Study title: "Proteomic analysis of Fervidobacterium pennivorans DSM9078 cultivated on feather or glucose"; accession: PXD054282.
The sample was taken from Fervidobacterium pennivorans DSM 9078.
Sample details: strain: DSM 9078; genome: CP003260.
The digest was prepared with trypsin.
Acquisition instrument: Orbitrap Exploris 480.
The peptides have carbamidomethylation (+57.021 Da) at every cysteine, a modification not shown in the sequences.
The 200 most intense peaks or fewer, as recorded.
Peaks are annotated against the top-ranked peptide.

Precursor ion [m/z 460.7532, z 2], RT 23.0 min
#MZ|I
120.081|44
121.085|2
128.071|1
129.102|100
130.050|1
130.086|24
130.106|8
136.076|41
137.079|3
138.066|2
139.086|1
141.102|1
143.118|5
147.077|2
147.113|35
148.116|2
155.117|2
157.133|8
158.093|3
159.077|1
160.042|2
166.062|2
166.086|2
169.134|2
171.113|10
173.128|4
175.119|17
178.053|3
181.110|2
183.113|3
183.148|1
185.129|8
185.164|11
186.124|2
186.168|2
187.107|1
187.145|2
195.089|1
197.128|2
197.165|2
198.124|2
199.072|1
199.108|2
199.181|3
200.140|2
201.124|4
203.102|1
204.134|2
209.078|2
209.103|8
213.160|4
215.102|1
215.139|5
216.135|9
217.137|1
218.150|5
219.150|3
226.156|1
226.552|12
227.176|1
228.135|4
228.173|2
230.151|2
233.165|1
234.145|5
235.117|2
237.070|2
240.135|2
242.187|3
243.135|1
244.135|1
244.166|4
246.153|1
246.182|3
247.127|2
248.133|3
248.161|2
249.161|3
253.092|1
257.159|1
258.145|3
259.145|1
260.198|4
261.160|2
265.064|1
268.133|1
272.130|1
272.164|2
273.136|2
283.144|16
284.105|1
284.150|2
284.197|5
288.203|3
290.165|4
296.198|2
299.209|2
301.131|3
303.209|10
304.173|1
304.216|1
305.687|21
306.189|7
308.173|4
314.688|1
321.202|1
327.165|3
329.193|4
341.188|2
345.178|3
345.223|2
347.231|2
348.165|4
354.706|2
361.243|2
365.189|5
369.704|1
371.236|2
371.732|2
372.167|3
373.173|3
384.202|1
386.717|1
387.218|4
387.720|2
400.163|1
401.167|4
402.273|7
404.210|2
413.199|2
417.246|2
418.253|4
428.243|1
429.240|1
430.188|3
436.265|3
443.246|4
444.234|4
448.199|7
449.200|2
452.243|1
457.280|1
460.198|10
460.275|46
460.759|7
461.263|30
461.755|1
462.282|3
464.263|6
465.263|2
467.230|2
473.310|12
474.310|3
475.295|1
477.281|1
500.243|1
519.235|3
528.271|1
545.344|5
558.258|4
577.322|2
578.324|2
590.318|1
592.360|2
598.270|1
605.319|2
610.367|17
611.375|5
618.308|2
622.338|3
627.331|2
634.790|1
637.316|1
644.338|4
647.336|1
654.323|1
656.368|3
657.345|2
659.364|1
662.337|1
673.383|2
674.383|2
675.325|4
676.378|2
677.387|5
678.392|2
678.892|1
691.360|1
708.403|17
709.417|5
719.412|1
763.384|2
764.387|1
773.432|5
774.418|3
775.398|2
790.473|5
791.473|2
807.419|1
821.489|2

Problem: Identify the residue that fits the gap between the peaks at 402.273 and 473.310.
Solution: The step is 71.037; alanine (A) has residue mass 71.037 and matches it.

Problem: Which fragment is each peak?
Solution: immonium F (120.08); immonium F iso1 (121.09); y1-H2O (129.10); y1-NH3 (130.09); y1-H2O iso1 (130.11); immonium Y (136.08); immonium Y iso1 (137.08); y1 (147.11); y1 iso1 (148.12); int AVG (228.14); y2-H2O (228.17); y2 (246.18); a2 (283.14); a2 iso1 (284.15); y6 2+ (305.69); y6 2+ iso1 (306.19); int HAV (308.17); int YHA (372.17); y7 2+ (387.22); y7 2+ iso1 (387.72); y4 (402.27); b3-H2O (430.19); b3 (448.20); b3 iso1 (449.20); parent-NH3 2+ (452.24); y5 (473.31); y5 iso1 (474.31); b4 (519.24); y6 (610.37); y6 iso1 (611.38); b5 (618.31); b6 (675.33); y7 (773.43)

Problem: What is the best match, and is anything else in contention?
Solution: FYHAVGVK (99%)

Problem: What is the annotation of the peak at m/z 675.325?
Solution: Peak at m/z 675.325, assigned b6: the first 6 residues (FYHAVG), charge 1+.

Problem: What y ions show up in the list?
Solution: y1, y2, y4, y5, y6 and y7.

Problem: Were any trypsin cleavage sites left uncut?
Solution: Count: 0.

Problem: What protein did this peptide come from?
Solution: 6-phosphofructokinase (Ferpe_1765, H9UE75), residues 295 to 302.